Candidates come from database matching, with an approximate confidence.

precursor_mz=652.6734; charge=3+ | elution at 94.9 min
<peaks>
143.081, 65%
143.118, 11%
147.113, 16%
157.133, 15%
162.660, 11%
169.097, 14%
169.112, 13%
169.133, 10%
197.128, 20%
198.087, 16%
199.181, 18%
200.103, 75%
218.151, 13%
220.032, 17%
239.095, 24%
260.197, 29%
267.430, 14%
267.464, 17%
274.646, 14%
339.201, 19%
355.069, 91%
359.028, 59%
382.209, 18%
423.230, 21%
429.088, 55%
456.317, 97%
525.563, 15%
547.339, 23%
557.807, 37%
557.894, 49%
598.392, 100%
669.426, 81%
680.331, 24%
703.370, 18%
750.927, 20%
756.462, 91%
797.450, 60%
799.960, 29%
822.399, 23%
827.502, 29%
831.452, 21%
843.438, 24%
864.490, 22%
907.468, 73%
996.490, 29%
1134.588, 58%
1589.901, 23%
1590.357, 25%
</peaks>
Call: [Carbamyl]-VGADLSHVFC[Carbamidomethyl]ASAAAPVIK, firm, 99%
Monoisotopic mass: 1954.9935 Da
Bonds covered: 11 of 18
Protein's organism: Homo sapiens
Fragment assignments: y1 147.113 | y2 260.197 | y4 456.317 | y6 598.392 | y7 669.426 | y8 756.462 | y9 827.502 | y11 1134.588 | y16++ 843.438 | y18++ 907.468 | b1 143.081 | b2 200.103 | internal AP 169.097 | internal PV-CO 169.133 | internal PV 197.128 | internal AAPV 339.201

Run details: The sample was sourced from Homo sapiens. Enzymatic digestion was performed using trypsin. Fragmentation type: HCD.